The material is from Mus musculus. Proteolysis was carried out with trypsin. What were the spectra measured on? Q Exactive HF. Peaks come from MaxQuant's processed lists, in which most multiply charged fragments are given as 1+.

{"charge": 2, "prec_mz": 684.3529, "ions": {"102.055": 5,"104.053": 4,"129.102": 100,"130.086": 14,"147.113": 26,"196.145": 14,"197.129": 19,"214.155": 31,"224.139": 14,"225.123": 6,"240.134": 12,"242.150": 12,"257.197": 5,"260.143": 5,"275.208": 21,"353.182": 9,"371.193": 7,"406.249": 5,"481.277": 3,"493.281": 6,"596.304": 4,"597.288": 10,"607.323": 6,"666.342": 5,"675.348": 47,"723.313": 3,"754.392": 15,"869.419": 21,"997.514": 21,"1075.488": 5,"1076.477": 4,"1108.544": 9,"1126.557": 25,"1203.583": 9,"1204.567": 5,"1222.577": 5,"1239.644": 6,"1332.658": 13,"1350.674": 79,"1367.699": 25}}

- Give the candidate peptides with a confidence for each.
  QLEKDFNSMKK, confident, 99%

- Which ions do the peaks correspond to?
  immonium E at 102.055 | immonium M at 104.053 | y1-H2O at 129.102 | y1-NH3 at 130.086 | y1 at 147.113 | a2 at 214.155 | b2-H2O at 224.139 | b2-NH3 at 225.123 | b2 at 242.150 | y2-H2O at 257.197 | int MK at 260.143 | y2 at 275.208 | b3-H2O at 353.182 | b3 at 371.193 | y3 at 406.249 | b4-H2O at 481.277 | y4 at 493.281 | b5-H2O at 596.304 | b5-NH3 at 597.288 | y5 at 607.323 | precursor-H2O++ at 675.348 | y6 at 754.392 | y7 at 869.419 | y8 at 997.514 | b9-H2O at 1075.488 | b9-NH3 at 1076.477 | y9-H2O at 1108.544 | y9 at 1126.557 | b10-H2O at 1203.583 | b10-NH3 at 1204.567 | y10 at 1239.644 | precursor at 1367.699

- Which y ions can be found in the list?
  y1, y2, y3, y4, y5, y6, y7, y8, y9 and y10.